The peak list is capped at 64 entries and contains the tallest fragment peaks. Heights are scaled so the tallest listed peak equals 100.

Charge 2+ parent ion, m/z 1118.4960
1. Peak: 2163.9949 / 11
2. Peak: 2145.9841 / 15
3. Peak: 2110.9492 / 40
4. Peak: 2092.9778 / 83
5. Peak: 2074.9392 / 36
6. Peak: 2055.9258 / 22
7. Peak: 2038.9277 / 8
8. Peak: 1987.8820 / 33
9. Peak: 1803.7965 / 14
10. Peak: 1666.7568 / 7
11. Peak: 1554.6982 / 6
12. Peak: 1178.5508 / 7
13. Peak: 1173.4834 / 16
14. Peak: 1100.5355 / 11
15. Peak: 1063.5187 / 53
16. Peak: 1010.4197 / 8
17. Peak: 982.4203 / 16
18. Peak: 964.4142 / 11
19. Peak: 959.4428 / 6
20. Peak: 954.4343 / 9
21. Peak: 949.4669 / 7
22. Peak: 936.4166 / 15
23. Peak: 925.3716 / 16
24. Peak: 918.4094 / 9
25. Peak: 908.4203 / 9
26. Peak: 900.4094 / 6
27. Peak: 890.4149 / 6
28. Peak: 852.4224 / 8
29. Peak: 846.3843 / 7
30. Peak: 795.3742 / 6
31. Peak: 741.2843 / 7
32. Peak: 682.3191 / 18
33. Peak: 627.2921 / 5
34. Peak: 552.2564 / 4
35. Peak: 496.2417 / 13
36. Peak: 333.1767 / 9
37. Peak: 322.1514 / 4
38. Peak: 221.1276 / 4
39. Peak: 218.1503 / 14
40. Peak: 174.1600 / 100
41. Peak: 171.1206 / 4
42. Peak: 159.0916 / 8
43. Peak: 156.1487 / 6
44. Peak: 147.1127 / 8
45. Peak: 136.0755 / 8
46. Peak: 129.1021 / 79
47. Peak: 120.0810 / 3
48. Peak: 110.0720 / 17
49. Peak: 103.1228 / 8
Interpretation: FTPSHGWMNDPNGLWYDAK
Reliability: 99%
Mods: none
Calculated mass: 2234.9844 Da
Precursor mass error: -3.1 ppm
Share of listed intensity explained: 41%
Cleavages seen: 12 of 18
Cleavage: one end was not made by the enzyme
Marked peaks: 110.0720 = immonium H; 120.0810 = immonium F; 129.1021 = y1-H2O; 136.0755 = immonium Y; 147.1127 = y1; 159.0916 = immonium W; 218.1503 = y2; 221.1276 = a2; 322.1514 = int PSH; 333.1767 = y3; 496.2417 = y4; 552.2564 = b5-H2O; 627.2921 = b6; 682.3191 = y5; 852.4224 = y7; 1063.5187 = y9; 1173.4834 = b10; 1178.5508 = y10; 1554.6982 = b14; 1666.7568 = y14; 1803.7965 = y15; 1987.8820 = y17

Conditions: Proteins were subjected to digestion with trypsin.